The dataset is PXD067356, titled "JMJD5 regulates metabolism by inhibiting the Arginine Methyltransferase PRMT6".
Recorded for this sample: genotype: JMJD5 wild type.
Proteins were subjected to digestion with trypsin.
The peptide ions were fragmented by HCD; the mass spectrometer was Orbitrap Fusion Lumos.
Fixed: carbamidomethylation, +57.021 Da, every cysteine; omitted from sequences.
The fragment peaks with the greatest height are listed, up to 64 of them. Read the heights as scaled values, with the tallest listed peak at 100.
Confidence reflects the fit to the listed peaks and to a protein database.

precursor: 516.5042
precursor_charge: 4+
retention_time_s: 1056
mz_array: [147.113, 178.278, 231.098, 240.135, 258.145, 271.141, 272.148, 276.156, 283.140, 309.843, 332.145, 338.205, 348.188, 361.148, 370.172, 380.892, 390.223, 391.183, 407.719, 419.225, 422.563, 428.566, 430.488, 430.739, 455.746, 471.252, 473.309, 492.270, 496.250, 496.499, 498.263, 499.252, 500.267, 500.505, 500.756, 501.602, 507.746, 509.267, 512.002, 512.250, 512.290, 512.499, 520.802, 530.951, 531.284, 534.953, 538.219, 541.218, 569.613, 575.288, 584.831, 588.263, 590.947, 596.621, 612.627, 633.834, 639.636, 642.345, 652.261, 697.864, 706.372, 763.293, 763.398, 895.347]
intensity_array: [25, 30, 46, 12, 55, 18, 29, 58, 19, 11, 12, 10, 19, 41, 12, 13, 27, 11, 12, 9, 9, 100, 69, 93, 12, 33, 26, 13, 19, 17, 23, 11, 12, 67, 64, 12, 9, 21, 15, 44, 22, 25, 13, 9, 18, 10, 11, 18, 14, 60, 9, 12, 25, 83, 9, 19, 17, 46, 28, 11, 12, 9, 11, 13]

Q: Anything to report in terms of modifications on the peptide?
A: Yes. Modification list: oxidation on M13.

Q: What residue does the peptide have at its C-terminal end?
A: K, that is, lysine.

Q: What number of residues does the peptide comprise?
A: It contains 16 residues.

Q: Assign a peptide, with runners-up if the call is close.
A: ERTRRDLIQDQNM(+15.99)DEK
Assignment confidence: 99%
Could also be: none in contention

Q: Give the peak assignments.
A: y1 at 147.113 | y2-H2O at 258.145 | b6+++ at 272.148 | y2 at 276.156 | b7+++ at 309.843 | b3-NH3 at 370.172 | b9+++ at 390.223 | y3 at 391.183 | b6++ at 407.719 | b10+++ at 428.566 | b7-NH3++ at 455.746 | b11+++ at 471.252 | prec-CH4SO++++ at 500.505 | prec-CH4SO++++ M+1 at 500.756 | b12+++ at 509.267 | prec-H2O++++ at 512.002 | prec-NH3++++ at 512.250 | b8-NH3++ at 512.290 | prec-NH3++++ M+1 at 512.499 | b8++ at 520.802 | y4 at 538.219 | b9++ at 584.831 | y5-CH4SO at 588.263 | b14+++ at 596.621 | b10-NH3++ at 633.834 | b15+++ at 639.636 | b10++ at 642.345 | y5 at 652.261 | b11-NH3++ at 697.864 | b11++ at 706.372 | y6-NH3 at 763.293 | b12++ at 763.398 | y7 at 895.347

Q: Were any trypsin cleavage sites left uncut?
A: Yes, 3: after R2, R4 and R5.

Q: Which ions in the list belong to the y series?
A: y1, y2, y3, y4, y5 and y7.

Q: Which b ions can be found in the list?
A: b6, b7, b8, b9, b10, b11, b12, b14 and b15.

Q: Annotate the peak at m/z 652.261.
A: m/z: 652.261 | Ion: y5 | Description: the last 5 residues (NMDEK), charge 1+